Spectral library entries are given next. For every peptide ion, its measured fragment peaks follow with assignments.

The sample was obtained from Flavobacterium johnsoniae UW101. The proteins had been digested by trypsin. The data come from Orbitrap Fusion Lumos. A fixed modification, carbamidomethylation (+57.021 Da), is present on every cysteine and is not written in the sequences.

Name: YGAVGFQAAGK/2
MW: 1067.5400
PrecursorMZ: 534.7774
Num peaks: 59
103.116 2
106.769 2
110.071 7
120.081 8 immonium F
122.071 4
124.098 3
126.354 4
128.835 4
129.102 8 y1-H2O
130.086 4 y1-NH3
136.070 5
136.075 80 immonium Y
136.671 3
138.896 3
143.118 33 AV-CO internal
147.044 4
147.113 8 y1
148.076 6
148.807 3
152.439 4
162.455 4
171.113 13 AV internal
175.119 7
186.123 6 y2-H2O
193.097 15 a2
200.138 5
204.134 12 y2
221.092 97 b2
228.133 4 GAV internal
235.883 4
240.804 4
246.533 4
247.108 5
264.509 4
275.172 15 y3
292.129 82 b3
296.878 5
333.157 8 GFQ internal
346.208 17 y4
347.171 5 FQA internal
349.149 5
358.123 6
360.157 5
363.204 12
368.155 5
404.192 10 GFQA internal
413.525 4
474.267 11 y5
474.303 6
475.229 11
621.336 17 y6
678.357 100 y7
703.342 9
704.344 13
749.393 5
768.343 21
777.425 41 y8
848.460 16 y9
905.484 35 y10
How sure: firm, 99%

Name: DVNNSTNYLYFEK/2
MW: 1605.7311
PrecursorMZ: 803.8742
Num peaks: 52
136.075 10 immonium Y
136.533 4
142.086 6
147.113 25 y1
157.151 5
159.092 6
169.097 7
178.208 8
184.072 14 NS-H2O internal
185.164 8
187.099 9
187.107 100 a2
188.021 6
198.429 8
199.068 6
202.083 8 NS internal
204.067 5
212.067 11
215.102 28 b2
225.098 15
229.093 22 NN internal
243.524 7
258.145 20 y2-H2O
264.099 6
269.323 7
276.156 18 y2
277.155 9 YL internal
307.340 6
316.126 9 NNS internal
329.146 9 b3
361.732 6
367.168 6
379.161 7 TNY internal
385.107 6
411.177 6
423.224 48 y3
572.108 6
586.287 47 y4
629.638 6
699.373 27 y5
762.326 8
794.756 7
821.371 6
862.435 17 y6
976.476 27 y7
1031.575 24
1051.574 8
1077.525 34 y8
1164.561 24 y9
1175.748 9
1278.580 8
1279.606 8
How sure: firm, 99%